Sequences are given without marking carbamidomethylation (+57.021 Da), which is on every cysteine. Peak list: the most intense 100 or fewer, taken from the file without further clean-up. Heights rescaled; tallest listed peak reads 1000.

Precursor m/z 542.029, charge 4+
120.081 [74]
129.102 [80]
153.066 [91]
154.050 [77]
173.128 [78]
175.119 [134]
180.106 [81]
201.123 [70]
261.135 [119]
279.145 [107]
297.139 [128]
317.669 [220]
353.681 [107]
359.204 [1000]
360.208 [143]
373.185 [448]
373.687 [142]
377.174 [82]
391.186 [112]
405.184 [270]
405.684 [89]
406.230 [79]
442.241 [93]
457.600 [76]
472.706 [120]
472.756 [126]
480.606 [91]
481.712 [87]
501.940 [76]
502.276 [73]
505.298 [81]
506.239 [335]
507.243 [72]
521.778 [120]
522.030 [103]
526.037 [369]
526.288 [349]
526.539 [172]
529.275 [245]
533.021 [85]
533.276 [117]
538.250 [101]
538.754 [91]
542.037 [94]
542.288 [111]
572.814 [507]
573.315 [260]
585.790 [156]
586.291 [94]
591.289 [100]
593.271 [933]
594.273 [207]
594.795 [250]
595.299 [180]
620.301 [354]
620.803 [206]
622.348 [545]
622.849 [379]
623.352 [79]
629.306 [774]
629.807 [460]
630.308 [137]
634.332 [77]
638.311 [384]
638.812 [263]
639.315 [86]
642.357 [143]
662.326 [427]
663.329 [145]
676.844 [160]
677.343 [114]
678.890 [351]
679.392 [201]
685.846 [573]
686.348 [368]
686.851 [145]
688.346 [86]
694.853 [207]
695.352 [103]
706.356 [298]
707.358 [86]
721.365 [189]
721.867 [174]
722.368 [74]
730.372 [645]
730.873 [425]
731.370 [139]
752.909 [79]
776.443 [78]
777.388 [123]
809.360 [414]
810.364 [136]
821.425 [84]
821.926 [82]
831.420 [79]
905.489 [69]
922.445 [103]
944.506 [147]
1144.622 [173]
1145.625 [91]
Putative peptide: [+43.0058]-VHINGCHTLLSLALSM[+15.9949]PSR (probable, 85%)
Elemental formula: C91H153N29O28S2
Matched intensity: 54%
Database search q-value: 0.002
Protein match: Condensin complex subunit dpy-26 (dpy-26, G5EGE9)
Protein positions: 1124-1142
Species: Caenorhabditis elegans
Order taken from the database: V1-T8, P17-S18
Assigned peaks:
* 173.128 = int. LS-CO
* 175.119 = y1
* 180.106 = y3++
* 201.123 = int. LS
* 297.139 = y5++
* 353.681 = y6++
* 359.204 = y3
* 360.208 = y3 isotope
* 442.241 = y4-CH4SO
* 472.706 = b8-H2O++
* 481.712 = b8++
* 506.239 = y4
* 507.243 = y4 isotope
* 529.275 = y5-CH4SO
* 538.250 = b9++
* 538.754 = b9++ isotope
* 585.790 = b10-H2O++
* 586.291 = b10-H2O++ isotope
* 593.271 = y5
* 594.273 = y5 isotope
* 594.795 = b10++
* 595.299 = b10++ isotope
* 629.306 = b11-H2O++
* 629.807 = b11-H2O++ isotope
* 630.308 = b11-H2O++ 2nd isotope
* 638.311 = b11++
* 638.812 = b11++ isotope
* 639.315 = b11++ 2nd isotope
* 642.357 = y6-CH4SO
* 685.846 = b12-H2O++
* 686.348 = b12-H2O++ isotope
* 686.851 = b12-H2O++ 2nd isotope
* 688.346 = y6-H2O
* 694.853 = b12++
* 695.352 = b12++ isotope
* 706.356 = y6
* 707.358 = y6 isotope
* 721.365 = b13-H2O++
* 721.867 = b13-H2O++ isotope
* 722.368 = precursor+++
* 730.372 = b13++
* 730.873 = b13++ isotope
* 731.370 = b13++ 2nd isotope
* 777.388 = y7
* 821.425 = b15-H2O++
* 821.926 = b15-H2O++ isotope

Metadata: The sample was taken from Caenorhabditis elegans. Recombinant proteins cross-linked with 0.5 mM BS3, cross-linked bands excised from SDS-PAGE, in-gel trypsin digest; Vanquish Neo with 50 cm µPAC Neo column, 60 min gradient; Orbitrap Ascend DDA, stepped HCD. The sample: treatment: BS3 cross-linking; dose: 0.5 mM BS3; extract: in-gel trypsin digest of cross-linked bands. The peptides come from proteins digested with trypsin. The peptides were measured on Orbitrap Ascend.